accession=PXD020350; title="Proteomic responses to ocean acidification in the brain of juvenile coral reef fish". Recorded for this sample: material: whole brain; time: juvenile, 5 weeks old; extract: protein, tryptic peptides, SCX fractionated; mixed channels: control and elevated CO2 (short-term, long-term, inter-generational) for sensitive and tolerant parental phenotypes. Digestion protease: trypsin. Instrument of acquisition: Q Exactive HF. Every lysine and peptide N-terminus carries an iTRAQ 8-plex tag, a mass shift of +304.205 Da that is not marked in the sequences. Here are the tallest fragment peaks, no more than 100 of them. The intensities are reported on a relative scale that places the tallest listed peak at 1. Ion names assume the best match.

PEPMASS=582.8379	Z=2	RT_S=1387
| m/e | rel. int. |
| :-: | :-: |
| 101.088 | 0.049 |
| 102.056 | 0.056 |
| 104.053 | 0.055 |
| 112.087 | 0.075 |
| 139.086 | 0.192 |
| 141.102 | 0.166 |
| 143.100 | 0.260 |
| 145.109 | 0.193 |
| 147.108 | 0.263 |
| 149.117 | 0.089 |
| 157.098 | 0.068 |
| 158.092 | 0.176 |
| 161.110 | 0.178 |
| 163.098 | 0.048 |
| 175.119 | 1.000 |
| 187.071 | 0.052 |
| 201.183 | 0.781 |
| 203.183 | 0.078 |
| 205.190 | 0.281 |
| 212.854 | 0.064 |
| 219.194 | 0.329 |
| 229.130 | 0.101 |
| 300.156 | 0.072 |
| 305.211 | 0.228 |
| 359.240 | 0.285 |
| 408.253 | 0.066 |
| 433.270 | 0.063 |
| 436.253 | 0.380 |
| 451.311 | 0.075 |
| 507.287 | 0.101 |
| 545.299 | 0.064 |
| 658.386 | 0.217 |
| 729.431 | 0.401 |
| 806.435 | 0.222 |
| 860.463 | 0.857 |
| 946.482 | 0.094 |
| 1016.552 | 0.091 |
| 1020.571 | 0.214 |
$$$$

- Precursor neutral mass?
  Evaluating 2 × (m/z − 1.00728) gives 1163.661 Da.

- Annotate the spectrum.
  175.12 (y1), 729.43 (y7), 436.25 (b1), 359.24 (y3), 305.21 (intact tag), 806.44 (b5), 658.39 (y6), 158.09 (y1-NH3), 229.13 (y2-NH3), 507.29 (b2), 112.09 (Imm-R-NH3), 300.16 (internal-LGE), 408.25 (a1), 545.30 (y5), 102.06 (Imm-E), 104.05 (Imm-M)

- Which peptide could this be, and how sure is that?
  1. MALGELAR, probability 98%

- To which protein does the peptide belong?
  Tubulin polymerization promoting protein (A0A3Q1HL44), residues 160 to 167.

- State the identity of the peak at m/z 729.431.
  At m/z 729.431: y7, corresponding to the last 7 residues (ALGELAR), charge 1+.

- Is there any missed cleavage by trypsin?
  No, none.